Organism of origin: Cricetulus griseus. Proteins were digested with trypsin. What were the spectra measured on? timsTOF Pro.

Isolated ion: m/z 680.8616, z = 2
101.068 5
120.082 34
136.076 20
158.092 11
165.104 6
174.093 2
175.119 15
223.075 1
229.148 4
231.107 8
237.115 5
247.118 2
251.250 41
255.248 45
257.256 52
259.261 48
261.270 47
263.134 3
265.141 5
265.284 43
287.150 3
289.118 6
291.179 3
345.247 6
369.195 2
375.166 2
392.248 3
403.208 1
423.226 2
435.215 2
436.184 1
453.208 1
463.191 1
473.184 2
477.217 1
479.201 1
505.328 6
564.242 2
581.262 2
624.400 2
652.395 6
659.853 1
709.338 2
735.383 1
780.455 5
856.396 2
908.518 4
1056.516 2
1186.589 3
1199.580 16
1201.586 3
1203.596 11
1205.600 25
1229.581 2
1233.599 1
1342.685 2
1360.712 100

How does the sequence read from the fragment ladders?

Precursor m/z 680.8616 at 2+ works out to 1359.709 Da neutral mass.

y series, C-terminal residue first, counted from water plus a proton (19.018):
y1 175.119: +156.101 = R
y3 453.208: +278.089 = possibly D + Y, or F + M, or M + M(+15.99)
y4 581.262: +128.054 = Q
y5 709.338: +128.076 = Q
y6 856.396: +147.058 = F
Last y -> MH+ (whole peptide): 504.32 = possibly L/I + S, or T + V, after taking off the terminal +304.21

In the b series, reading runs from the N-terminus and begins at a proton (1.007):
b1 392.248: +391.241 = S with the terminal +304.21
b2 505.328: +113.080 = L/I
b3 652.395: +147.067 = F
b4 780.455: +128.060 = Q
b5 908.518: +128.063 = Q
b7 1186.589: +278.071 = possibly D + Y, or M + M(+15.99)
Step from the final b ion to the whole peptide (MH+ - H2O): 156.12 = R

Putting the steps together: (tmtpro)-SLFQQ<gap 278.071>R. This is not a full sequence. Any L could be I.

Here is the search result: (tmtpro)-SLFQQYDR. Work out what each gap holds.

278.071 Da is YD, whose residues add up to 278.090.
The whole peptide comes to 1359.711 Da, against 1359.709 measured.

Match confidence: very high
Labelled peaks: 175.119 is y1+, 453.208 is y3+, 581.262 is y4+, 709.338 is y5+, 856.396 is y6+, 392.248 is b1+, 505.328 is b2+, 652.395 is b3+, 780.455 is b4+, 908.518 is b5+, 1186.589 is b7+, 158.092 is y1-NH3+, 436.184 is y3-NH3+, 564.242 is y4-NH3+, 624.400 is a3+, 1360.712 is prec+, 120.082 is imm. F, 136.076 is imm. Y